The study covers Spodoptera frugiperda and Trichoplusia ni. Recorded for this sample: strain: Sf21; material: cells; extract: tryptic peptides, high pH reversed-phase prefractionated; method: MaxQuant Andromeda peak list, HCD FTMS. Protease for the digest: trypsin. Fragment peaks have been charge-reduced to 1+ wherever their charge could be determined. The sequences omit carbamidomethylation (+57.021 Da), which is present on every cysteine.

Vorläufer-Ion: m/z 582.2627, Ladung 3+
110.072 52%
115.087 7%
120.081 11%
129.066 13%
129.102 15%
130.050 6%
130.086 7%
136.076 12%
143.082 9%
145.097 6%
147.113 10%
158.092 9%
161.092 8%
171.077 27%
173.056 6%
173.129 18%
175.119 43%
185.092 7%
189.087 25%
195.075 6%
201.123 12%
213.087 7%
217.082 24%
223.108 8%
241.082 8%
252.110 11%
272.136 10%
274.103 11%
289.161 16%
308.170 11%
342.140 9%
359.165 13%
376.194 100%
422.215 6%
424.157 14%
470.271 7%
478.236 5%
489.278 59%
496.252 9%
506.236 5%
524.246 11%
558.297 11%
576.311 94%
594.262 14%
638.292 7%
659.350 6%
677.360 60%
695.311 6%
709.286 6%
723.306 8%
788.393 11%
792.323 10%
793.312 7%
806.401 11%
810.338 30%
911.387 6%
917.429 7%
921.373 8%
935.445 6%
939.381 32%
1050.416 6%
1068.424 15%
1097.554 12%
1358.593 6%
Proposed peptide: TDGLHNGDEETSISNR
Posterior probability: 99%
Runners-up: n/a
PTMs: none
Intensity explained: 78%
Bond coverage: 14 of 15
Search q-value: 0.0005
Observed mass: 1743.766 Da
Order taken from the database: T1-D2
Ions assigned: 175.119 [y1], 289.161 [y2], 376.194 [y3], 489.278 [y4], 576.311 [y5], 677.360 [y6], 806.401 [y7], 935.445 [y8], 1358.593 [y12], 217.082 [b2], 274.103 [b3], 524.246 [b5], 638.292 [b6], 695.311 [b7], 810.338 [b8], 939.381 [b9], 1068.424 [b10], 158.092 [y1-NH3], 272.136 [y2-NH3], 359.165 [y3-NH3], 558.297 [y5-H2O], 659.350 [y6-H2O], 788.393 [y7-H2O], 917.429 [y8-H2O], 506.236 [b5-H2O], 792.323 [b8-H2O], 793.312 [b8-NH3], 921.373 [b9-H2O], 1050.416 [b10-H2O], 189.087 [a2], 496.252 [a5], 911.387 [a9], 173.056 [internal-DG], 173.129 [internal-SI-CO], 201.123 [internal-SI], 252.110 [internal-HN], 308.170 [internal-GLH], 422.215 [internal-GLHN], 424.157 [internal-HNGD], 110.072 [imm H]